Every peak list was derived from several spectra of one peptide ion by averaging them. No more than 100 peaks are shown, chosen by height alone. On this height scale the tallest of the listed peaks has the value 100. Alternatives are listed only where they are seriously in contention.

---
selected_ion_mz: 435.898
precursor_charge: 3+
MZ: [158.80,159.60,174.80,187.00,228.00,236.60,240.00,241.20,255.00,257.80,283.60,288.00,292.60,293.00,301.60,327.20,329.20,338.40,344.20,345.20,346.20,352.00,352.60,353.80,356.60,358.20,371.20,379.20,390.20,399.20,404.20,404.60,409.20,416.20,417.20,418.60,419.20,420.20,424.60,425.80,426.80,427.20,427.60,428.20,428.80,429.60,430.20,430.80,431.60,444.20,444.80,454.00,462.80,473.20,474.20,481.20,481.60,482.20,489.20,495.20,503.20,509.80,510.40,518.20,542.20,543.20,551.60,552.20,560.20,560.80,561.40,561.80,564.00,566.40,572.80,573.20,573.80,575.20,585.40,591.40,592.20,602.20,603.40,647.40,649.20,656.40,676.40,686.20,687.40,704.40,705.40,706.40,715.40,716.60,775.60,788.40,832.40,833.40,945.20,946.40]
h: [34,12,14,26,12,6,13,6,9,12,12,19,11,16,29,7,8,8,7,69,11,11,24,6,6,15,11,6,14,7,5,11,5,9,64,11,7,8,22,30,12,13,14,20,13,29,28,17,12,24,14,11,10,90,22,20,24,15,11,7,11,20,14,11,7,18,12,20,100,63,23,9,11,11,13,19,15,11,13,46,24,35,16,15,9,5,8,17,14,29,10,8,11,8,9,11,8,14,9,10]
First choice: SVAADFLEQGIR [0.99]
PTMs: none; Monoisotopic mass: 1304.6725 Da; Cleavages seen: 9 of 11; Residues the ladder does not order: S1-V2
Matched peaks: b2 187.00; y3-H2O 327.20; b4 329.20; y3 345.20; y6(2+) 358.20; b8(2+) 417.20; b5 444.20; y4 473.20; y4 isotope 474.20; y8(2+) 489.20; b10(2+) 509.80; y10(2+) 560.20; b11(2+) 566.40; b6 591.40; y5 602.20; b7 704.40; b7 isotope 705.40; y6 715.40; b8 833.40

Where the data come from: Sample origin: Danio rerio. Fragmented by CID. Expect fragment mass errors of up to 0.5 m/z.